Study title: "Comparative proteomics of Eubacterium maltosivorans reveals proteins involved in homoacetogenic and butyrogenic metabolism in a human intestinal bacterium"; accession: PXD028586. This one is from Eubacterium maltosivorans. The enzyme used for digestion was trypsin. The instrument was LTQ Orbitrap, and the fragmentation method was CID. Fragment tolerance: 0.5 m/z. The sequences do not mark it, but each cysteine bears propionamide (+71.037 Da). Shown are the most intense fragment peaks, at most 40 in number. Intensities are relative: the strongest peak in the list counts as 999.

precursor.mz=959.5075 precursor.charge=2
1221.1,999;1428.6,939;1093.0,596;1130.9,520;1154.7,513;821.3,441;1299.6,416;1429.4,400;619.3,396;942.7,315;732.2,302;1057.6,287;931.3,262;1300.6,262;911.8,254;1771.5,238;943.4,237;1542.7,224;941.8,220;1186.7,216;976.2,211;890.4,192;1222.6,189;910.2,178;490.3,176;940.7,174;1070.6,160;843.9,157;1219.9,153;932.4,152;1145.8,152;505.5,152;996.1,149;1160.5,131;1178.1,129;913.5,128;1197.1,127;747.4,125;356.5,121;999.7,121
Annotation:
490.3	y(4)
619.3	y(5)
732.2	y(6)
747.4	b(6)
821.3	y(14) 2+
942.7	y(8)
976.2	b(8)
1057.6	y(9)
1186.7	b(10)
1299.6	b(11)
1428.6	b(12)
1542.7	y(13)
Top hit: IYVLEENDPILETEIK (very strong)
Modifications: none | Elemental formula: C87H140N18O30 | Explained intensity: 36% | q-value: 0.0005 | From protein: Indolepyruvate oxidoreductase subunit IorA (iorA, A0A4P9C6R8) | Residues: 275-290 | Protein's organism: Eubacterium maltosivorans | Observed mass: 1917.000 Da | Stretches of unproven order: I1-Y2, L4-E6, P9-I10, T13-K16